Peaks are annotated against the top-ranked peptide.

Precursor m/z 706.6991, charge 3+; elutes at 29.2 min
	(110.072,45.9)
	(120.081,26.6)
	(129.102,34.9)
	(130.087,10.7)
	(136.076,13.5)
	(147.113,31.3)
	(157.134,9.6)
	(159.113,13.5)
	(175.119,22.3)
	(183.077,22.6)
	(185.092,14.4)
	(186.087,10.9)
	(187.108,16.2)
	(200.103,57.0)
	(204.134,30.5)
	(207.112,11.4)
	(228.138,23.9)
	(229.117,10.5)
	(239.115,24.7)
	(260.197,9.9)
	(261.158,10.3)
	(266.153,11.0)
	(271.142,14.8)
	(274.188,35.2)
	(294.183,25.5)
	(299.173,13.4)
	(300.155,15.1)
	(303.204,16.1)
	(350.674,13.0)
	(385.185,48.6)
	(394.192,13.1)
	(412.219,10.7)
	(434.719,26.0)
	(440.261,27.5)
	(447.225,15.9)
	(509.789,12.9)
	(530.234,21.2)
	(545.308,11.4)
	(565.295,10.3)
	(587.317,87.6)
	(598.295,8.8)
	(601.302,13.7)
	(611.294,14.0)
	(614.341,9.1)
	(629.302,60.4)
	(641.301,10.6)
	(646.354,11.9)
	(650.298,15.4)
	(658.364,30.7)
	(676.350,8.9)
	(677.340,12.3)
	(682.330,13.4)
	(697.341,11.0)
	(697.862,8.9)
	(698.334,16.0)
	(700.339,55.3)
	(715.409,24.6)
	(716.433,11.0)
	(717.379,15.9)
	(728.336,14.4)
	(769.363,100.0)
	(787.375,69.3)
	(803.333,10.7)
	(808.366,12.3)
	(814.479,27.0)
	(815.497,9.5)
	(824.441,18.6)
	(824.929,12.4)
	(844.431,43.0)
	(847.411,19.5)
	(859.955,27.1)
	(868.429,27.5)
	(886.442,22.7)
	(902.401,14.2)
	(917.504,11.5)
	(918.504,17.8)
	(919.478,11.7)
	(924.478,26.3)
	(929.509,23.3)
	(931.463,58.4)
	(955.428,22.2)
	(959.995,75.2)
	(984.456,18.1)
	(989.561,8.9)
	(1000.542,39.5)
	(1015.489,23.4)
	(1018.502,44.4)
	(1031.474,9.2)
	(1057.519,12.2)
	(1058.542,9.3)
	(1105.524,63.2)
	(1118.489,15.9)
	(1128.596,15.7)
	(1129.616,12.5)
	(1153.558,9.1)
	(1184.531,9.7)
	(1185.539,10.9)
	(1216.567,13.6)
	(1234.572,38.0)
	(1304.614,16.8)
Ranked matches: no confident match
Precursor neutral mass: 2117.075 Da

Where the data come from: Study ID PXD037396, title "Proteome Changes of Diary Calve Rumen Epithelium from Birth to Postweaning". The sample was obtained from Bos taurus. Experimental condition: strain: Holstein; material: rumen epithelium. Digestion was done with trypsin. Spectra were acquired by HCD fragmentation; the instrument was Q Exactive HF.